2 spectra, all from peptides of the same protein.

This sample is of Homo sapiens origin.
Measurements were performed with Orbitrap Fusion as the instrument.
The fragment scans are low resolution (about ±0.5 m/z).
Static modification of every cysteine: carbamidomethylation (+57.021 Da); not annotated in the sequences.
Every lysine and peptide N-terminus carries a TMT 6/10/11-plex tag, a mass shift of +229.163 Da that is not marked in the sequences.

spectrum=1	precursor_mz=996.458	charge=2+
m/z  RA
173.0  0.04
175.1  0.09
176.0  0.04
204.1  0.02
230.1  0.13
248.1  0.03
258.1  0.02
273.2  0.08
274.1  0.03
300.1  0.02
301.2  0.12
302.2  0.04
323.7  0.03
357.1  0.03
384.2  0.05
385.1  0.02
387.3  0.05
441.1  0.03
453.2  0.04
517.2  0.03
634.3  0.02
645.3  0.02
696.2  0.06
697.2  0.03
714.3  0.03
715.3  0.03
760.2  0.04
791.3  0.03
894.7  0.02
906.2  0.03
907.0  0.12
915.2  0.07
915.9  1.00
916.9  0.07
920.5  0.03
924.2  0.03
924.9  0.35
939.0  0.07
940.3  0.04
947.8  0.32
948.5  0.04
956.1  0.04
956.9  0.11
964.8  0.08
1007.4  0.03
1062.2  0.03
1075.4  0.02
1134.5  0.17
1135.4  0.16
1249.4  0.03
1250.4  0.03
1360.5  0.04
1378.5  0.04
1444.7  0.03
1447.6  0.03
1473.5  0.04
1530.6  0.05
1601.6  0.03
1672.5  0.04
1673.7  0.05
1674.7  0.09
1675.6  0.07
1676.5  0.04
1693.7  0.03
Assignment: AM(ox)S(ph)QDGASQFQEVIR
ID confidence: 99%
Next best: none found
Matched peaks: 175.1 y1; 273.2 a1; 301.2 b1; 387.3 y3; 517.2 b3-H3PO4; 645.3 b4-H3PO4; 760.2 b5-H3PO4; 791.3 y6; 915.2 b6; 947.8 prec-H3PO4++; 1134.5 y10; 1250.4 b10-H3PO4; 1378.5 b11-H3PO4; 1673.7 y14-H2O; 1674.7 y14-NH3; 1675.6 y14-NH3 isotope

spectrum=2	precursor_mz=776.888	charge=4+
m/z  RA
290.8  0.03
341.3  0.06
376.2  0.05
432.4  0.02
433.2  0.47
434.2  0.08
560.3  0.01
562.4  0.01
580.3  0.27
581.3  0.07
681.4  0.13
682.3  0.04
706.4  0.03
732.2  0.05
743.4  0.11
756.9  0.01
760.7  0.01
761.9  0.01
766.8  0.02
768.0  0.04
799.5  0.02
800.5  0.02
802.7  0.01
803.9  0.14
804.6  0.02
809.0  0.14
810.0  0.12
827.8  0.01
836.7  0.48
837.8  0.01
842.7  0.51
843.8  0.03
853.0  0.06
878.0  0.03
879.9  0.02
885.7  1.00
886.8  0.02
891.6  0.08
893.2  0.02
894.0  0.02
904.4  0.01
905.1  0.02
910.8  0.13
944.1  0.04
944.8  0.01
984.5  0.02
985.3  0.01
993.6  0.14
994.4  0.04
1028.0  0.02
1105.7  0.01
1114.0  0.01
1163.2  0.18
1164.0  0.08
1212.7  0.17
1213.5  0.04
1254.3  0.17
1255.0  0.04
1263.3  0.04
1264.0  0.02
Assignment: FESIPDM(ox)LELDHLTVS(ph)GDVTFGK
ID confidence: 95%
Next best: none found
Matched peaks: 290.8 y3++; 341.3 y4++; 376.2 y1; 433.2 y2; 434.2 y2 isotope; 580.3 y3; 581.3 y3 isotope; 681.4 y4; 682.3 y4 isotope; 706.4 b4; 836.7 b12++; 842.7 y13++; 944.1 b14++; 993.6 b15++; 1163.2 b18++; 1212.7 b19++; 1254.3 b20-H2O++; 1263.3 b20++

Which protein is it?
UTP--glucose-1-phosphate uridylyltransferase (UGP2, Q16851).

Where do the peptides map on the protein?
AMSQDGASQFQEVIR (11-25), FESIPDMLELDHLTVSGDVTFGK (446-468).

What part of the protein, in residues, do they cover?
38 of 508 residues covered (7%).